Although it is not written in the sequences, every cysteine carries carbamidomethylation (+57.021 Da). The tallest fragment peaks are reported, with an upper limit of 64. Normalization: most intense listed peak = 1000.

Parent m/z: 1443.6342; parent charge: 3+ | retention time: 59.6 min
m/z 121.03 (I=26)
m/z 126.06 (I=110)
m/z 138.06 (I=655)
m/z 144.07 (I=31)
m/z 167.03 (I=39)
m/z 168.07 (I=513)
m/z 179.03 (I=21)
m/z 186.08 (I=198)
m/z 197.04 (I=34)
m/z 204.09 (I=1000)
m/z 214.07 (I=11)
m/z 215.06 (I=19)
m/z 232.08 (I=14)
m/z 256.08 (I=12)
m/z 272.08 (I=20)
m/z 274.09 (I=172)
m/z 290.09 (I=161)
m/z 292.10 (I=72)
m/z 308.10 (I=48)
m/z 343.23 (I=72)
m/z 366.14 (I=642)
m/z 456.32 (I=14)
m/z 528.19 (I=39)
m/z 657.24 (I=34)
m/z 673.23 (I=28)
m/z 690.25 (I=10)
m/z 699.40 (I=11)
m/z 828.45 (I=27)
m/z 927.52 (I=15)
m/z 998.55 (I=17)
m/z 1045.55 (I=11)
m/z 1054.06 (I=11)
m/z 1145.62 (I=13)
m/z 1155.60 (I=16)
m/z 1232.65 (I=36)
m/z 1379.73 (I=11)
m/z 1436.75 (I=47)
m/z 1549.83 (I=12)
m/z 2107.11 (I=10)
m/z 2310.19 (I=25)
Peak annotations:
343.23 y3 +PVK
456.32 y4 +I
699.40 y6 +QD
828.45 y7 +E
927.52 y8 +V
998.55 y9 +A
1145.62 y10 +F
1232.65 y11 +S
1379.73 y12 +F
1436.75 y13 +G
1549.83 y14 +L
138.06 ox HexNAc fragment
144.07 ox HexNAc fragment
168.07 ox HexNAc-2H2O
186.08 ox HexNAc-H2O
204.09 ox HexNAc
274.09 ox NeuAc-H2O
290.09 ox NeuGc-H2O
292.10 ox NeuAc
308.10 ox NeuGc
366.14 ox HexHexNAc
528.19 ox Hex2HexNAc
657.24 ox HexHexNAcNeuAc
1054.06 Y0²⁺
1155.60 Y1²⁺
2107.11 Y0
2310.19 Y1
Potential peptides:
- LTN(HexNAc4Hex5NeuAc1NeuGc1)QTLGFSFAVEQDIPVK picked at isotope +1 (prob. 90%)
PTMs: an N-glycan of composition HexNAc4Hex5NeuAc1NeuGc1 on N3 | Chemical formula: C180H287N29O92 | Explained intensity: 92% | Bond coverage: 11 of 18 | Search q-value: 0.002 | From protein: Pregnancy zone protein (Pzp, Q61838) | Residues: 1441-1459 | Protein's organism: Mus musculus | Stretches of unproven order: L1-T5, Q14-D15, P17-K19

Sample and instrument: Sample: Mus musculus. Experimental condition: material: blood plasma. The proteins were cleaved with trypsin. The data were collected using HCD fragmentation.